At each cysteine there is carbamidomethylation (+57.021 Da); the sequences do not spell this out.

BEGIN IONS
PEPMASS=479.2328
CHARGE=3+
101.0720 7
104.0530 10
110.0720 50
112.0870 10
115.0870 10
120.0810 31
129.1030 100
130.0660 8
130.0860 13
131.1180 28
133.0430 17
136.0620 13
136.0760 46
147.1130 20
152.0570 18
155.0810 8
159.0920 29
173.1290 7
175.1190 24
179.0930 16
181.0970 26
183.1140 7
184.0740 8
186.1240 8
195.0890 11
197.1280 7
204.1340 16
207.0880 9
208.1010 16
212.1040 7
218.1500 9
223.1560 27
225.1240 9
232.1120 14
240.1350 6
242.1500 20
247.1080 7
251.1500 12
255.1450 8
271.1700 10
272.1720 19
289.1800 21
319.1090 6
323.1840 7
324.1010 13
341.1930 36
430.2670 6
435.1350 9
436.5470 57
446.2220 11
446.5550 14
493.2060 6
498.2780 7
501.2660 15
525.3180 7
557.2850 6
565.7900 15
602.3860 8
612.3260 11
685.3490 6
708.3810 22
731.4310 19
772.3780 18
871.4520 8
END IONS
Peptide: LQYCVSCAIHGK (0.99)
Mods: only the fixed ones; Matched intensity: 38%; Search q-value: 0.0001; From protein: Small ribosomal subunit protein eS26 (rps-26, P21772); Organism: Neurospora crassa; Precursor neutral mass: 1434.677 Da; Residues the ladder does not order: L1-Q2, Y3-C4, A8-I9
Marked peaks:
101.0720 → imm. Q
110.0720 → imm. H
129.1030 → y1-18
130.0860 → y1-17
133.0430 → imm. C(cam)
136.0760 → imm. Y
147.1130 → y1
186.1240 → y2-18
204.1340 → y2
225.1240 → b2-17
242.1500 → b2
319.1090 → int(SCA)
323.1840 → y3-18
341.1930 → y3
525.3180 → y5
685.3490 → y6
772.3780 → y7
871.4520 → y8

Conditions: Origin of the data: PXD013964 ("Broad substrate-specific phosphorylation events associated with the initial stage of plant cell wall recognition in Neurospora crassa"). Sampled organism(s): Neurospora crassa. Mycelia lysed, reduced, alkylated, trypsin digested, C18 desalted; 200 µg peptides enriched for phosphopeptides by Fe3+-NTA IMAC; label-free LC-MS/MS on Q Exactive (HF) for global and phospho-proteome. The sample: strain: FGSC 2489; genotype: wild type; medium: Vogel's salts, pre-grown on 2% sucrose; treatment: glucomannodextrins; dose: 2 mM; time: 2 minute; extract: IMAC phosphopeptide enrichment. Proteolysis: trypsin.